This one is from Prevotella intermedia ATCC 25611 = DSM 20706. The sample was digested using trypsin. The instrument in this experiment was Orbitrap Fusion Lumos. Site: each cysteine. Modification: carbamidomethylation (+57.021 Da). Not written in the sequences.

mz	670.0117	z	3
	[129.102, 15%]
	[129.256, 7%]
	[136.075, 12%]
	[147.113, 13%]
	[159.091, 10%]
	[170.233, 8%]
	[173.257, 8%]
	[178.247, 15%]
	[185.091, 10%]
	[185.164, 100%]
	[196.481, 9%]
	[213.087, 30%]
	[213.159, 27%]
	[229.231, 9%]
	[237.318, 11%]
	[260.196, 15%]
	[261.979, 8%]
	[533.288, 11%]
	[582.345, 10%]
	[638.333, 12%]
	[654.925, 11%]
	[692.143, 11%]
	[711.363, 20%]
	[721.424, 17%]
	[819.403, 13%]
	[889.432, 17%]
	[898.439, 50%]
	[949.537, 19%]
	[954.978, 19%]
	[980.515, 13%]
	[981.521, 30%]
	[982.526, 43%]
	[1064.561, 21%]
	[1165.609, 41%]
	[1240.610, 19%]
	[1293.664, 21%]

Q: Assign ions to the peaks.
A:
- y1-H2O, 129.102
- y1, 147.113
- a2, 185.164
- b2, 213.159
- y2, 260.196
- y11-H2O²⁺, 638.333
- y13²⁺, 711.363
- y6, 721.424
- y15²⁺, 819.403
- y17-H2O²⁺, 889.432
- y17²⁺, 898.439
- y8, 949.537
- y18²⁺, 954.978
- y9, 1064.561
- y10, 1165.609
- y11, 1293.664

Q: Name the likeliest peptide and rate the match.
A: {"VLGTTDGAQTDLDGKFELK": "very high, 99%"}

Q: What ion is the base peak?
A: m/z 185.164 = a2; the first 2 residues (VL), charge 1+, minus CO.